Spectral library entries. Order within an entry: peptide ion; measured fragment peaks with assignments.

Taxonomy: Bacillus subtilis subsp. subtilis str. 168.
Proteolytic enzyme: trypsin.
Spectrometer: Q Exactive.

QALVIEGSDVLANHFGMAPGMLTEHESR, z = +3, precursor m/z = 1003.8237
2991.450 25,
2810.344 16 [y26],
2697.278 43 [y25],
2679.243 5 [y25-18],
2598.196 100 [y24],
2580.177 15 [y24-18],
2485.119 37 [y23],
2467.106 33 [y23-18],
2356.081 55 [y22],
2212.021 6 [y20],
2097.004 16 [y19],
2006.026 35,
1997.931 12 [y18],
1884.847 12 [y17],
1813.807 8 [y16],
1700.761 4,
1575.728 15,
1562.719 16 [y14],
1476.661 8,
1442.668 4,
1415.644 29 [y13],
1405.697 8 [y26^2],
1256.639 5,
1244.554 6,
1243.074 18 [y23^2],
1228.573 8,
1227.585 11 [y11],
1156.542 68 [y10],
1150.026 6 [y21^2],
1103.514 9,
871.425 5 [y7],
850.389 4 [y15^2],
758.344 7 [y6],
528.253 15 [y4],
508.313 8 [b5-17],
415.201 40,
412.256 30 [b4],
395.229 33 [b4-17],
394.246 13 [b4-18],
384.261 7 [a4],
367.234 23,
366.250 5,
313.187 93 [b3],
296.160 24 [b3-17],
295.177 14 [b3-18],
285.193 9 [a3],
284.197 7 [int. ALV],
262.151 13 [y2],
233.096 4,
213.160 9 [int. LV],
201.123 6,
200.103 46 [b2],
187.090 5,
185.165 11 [int. LV-28],
185.129 5 [int. AL],
183.077 5 [b2-17],
182.093 16 [b2-18],
175.119 8 [y1],
172.108 25 [a2],
155.082 15 [int. PG],
154.098 5,
138.092 13,
110.072 8 [H immonium],
101.071 6 [a1]
Chance of being right: 99%

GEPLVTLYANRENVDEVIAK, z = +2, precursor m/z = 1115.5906
2230.163 100 [precursor],
2044.113 16 [y18],
2013.020 2 [b18],
1900.965 2,
1899.938 4 [b17],
1802.870 1,
1800.893 5,
1800.874 2 [b16],
1734.898 7 [y15],
1685.866 1,
1671.822 6 [b15],
1633.870 1 [y14],
1614.823 10,
1556.797 1 [b14],
1521.763 2,
1520.790 2 [y13],
1517.757 1,
1404.684 1,
1358.722 1,
1357.700 1 [y12],
1305.607 3,
1286.653 1 [y11],
1176.566 1,
1091.481 2,
1051.555 13,
892.437 1 [b16-17^2],
868.452 1,
857.436 2,
799.394 1,
743.393 2,
710.414 1 [b7],
692.401 3 [b7-18],
674.368 1 [y6],
597.328 2 [b6],
579.322 1 [b6-18],
559.345 5 [y5],
524.350 1,
496.278 6 [b5],
468.285 2 [a5],
430.305 3 [y4],
411.263 2 [int. PLVT],
397.208 5 [b4],
393.251 2,
369.216 2 [a4],
344.147 2 [int. VDE],
331.235 12 [y3],
310.213 7 [int. PLV],
284.124 4 [b3],
282.219 2,
245.079 1,
228.171 2,
218.151 14 [y2],
211.145 8,
210.374 4,
200.140 2 [y2-18],
183.150 5,
147.113 7 [y1],
130.087 3 [y1-17],
129.103 7 [y1-18]
Chance of being right: 99%